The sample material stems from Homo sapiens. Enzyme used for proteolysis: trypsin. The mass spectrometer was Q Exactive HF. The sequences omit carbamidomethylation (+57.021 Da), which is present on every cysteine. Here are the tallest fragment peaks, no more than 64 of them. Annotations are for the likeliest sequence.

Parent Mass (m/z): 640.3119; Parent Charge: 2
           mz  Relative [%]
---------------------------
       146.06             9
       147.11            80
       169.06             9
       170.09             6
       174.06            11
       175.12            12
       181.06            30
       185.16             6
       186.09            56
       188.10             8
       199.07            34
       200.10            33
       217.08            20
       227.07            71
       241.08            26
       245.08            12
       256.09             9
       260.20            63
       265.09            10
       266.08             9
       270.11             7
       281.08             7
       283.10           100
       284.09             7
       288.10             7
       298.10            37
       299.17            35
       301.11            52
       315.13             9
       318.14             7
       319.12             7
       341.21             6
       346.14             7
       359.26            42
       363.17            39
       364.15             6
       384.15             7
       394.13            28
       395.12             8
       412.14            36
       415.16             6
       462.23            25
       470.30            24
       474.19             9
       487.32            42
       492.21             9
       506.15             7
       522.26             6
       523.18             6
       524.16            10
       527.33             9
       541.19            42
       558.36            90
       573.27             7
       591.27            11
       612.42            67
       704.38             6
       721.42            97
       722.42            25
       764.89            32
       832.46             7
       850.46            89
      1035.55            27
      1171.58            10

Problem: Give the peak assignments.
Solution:
- 147.11: y1 +K
- 260.20: y2 +I
- 359.26: y3 +V
- 487.32: y4 +Q
- 558.36: y5 +A
- 721.42: y6 +Y
- 850.46: y7 +E
- 1035.55: y9 +GQ
- 245.08: b2 +ED
- 470.30: y4-NH3
- 832.46: y7-H2O
- 227.07: b2-H2O
- 284.09: b3-H2O
- 412.14: b4-H2O
- 541.19: b5-H2O
- 217.08: a2
- 186.09: int. GQ
- 200.10: int. AQ
- 299.17: int. AQV
- 301.11: int. DGQ
- 315.13: int. GQE
- 341.21: int. QVI
- 346.14: int. EYA-H2O
- 363.17: int. YAQ
- 364.15: int. EYA
- 462.23: int. YAQV
- 492.21: int. QEYA

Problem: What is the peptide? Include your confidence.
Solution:
- EDGQEYAQVIK: 99%

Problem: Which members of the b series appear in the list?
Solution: b2.

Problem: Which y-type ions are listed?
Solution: y1, y2, y3, y4, y5, y6, y7 and y9.

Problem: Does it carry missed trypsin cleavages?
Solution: None present.

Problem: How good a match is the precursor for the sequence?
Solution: Theoretical m/z = 640.3119, thus error = 0.0 ppm.